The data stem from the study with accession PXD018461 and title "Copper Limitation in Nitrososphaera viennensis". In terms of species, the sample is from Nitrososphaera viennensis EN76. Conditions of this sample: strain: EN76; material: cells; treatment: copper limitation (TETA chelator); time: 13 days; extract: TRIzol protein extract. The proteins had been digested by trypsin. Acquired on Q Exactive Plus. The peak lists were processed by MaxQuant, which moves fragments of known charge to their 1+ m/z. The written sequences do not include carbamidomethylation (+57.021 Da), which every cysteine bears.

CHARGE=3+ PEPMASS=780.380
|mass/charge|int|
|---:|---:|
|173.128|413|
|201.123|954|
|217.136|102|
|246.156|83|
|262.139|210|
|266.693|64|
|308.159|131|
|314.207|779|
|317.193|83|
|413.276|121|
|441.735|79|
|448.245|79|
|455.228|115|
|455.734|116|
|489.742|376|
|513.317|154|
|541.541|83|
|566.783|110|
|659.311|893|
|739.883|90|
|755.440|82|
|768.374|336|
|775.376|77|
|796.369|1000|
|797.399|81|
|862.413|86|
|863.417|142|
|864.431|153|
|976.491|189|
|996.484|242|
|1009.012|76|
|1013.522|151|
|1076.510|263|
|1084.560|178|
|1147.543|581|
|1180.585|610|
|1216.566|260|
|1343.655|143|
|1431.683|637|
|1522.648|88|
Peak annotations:
- 262.14: y2
- 448.25: y4
- 863.42: y8
- 976.49: y9
- 1180.59: y11
- 1343.66: y12
- 659.31: b6
- 796.37: b7
- 455.23: b8^2
- 996.48: b9
- 1216.57: b11
- 308.16: y6-H2O^2
- 489.74: b9-H2O^2
- 768.37: a7
- 173.13: int. LS-CO
- 201.12: int. LS
Plausible peptides:
* TREGSQHLSYGFIETNASVDK (high)
Modified residues: none
Elemental formula: C100H155N29O36
Calculated monoisotopic mass: 2338.1190 Da
Explained intensity: 59%
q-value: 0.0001
Protein: A-type ATP synthase subunit D (atpD, A0A060HTX6)
Position in protein: 110-130
Organism: Nitrososphaera viennensis
Neutral mass: 2338.118 Da